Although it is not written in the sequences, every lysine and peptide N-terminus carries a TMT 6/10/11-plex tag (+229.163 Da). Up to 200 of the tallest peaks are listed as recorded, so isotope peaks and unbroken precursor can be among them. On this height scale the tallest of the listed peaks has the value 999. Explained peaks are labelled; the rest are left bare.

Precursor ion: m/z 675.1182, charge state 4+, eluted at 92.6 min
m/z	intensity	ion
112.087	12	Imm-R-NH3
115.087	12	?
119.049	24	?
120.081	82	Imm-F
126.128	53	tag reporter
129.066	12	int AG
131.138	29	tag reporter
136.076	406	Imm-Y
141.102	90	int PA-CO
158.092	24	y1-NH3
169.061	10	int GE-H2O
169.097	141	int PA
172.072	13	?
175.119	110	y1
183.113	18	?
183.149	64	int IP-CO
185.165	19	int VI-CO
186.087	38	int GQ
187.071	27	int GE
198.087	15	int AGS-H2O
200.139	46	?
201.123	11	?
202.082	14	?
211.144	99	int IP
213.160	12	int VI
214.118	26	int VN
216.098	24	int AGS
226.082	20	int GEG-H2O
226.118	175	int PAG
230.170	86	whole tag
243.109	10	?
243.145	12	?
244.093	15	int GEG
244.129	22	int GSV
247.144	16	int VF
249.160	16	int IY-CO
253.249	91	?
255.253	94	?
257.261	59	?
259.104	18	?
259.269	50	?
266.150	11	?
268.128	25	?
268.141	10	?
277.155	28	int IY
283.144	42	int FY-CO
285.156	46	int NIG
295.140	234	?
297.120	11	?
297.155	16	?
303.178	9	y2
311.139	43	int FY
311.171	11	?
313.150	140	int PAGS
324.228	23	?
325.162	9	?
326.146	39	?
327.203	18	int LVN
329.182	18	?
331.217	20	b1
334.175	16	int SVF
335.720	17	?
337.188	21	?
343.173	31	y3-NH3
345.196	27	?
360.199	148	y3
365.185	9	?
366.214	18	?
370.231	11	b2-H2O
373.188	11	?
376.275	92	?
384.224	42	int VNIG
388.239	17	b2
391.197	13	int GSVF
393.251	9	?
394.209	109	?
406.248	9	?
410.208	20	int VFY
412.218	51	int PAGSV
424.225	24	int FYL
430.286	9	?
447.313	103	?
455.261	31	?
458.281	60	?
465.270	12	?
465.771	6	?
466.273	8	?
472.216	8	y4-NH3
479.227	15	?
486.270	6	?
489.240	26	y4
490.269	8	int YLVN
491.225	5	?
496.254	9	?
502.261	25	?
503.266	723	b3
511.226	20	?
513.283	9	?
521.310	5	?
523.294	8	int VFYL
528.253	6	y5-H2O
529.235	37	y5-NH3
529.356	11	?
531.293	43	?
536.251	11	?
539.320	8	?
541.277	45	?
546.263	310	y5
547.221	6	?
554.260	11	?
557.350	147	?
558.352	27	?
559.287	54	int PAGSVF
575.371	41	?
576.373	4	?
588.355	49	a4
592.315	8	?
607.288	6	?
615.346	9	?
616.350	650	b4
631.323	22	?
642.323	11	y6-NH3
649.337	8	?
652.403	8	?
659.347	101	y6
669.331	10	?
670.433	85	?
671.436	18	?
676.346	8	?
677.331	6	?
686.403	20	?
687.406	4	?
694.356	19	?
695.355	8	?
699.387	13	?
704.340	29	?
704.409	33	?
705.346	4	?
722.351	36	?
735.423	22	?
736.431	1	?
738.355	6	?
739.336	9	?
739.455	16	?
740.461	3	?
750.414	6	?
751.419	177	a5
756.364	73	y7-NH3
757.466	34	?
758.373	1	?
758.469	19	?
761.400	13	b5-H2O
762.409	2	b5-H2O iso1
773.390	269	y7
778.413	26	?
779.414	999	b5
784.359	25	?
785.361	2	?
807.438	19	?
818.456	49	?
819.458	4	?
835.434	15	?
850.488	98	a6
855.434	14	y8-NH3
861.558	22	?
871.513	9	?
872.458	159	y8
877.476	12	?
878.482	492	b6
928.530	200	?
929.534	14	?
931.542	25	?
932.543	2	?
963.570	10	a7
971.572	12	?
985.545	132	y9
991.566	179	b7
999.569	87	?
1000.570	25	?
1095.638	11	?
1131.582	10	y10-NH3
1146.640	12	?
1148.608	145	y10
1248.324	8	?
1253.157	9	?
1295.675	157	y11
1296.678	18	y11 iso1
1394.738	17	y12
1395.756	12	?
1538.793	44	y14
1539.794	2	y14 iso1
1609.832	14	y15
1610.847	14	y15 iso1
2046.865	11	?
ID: TGDIYVIPAGSVFYLVNIGEGQR
Estimated probability: 0.99
Other contenders: none found
Monoisotopic mass: 2696.4377 Da
Precursor error: +2.2 ppm
Matched intensity: 71%
Bond coverage: 21 of 22
Species: Pisum sativum
Observed mass: 2696.444 Da

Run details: Sample source (organism): Lathyrus oleraceus subsp. oleraceus. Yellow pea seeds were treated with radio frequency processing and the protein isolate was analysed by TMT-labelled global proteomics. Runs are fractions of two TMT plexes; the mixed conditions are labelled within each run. The sample: material: seed protein isolate. Digestion enzyme: trypsin. Measurements were performed with Q Exactive as the instrument.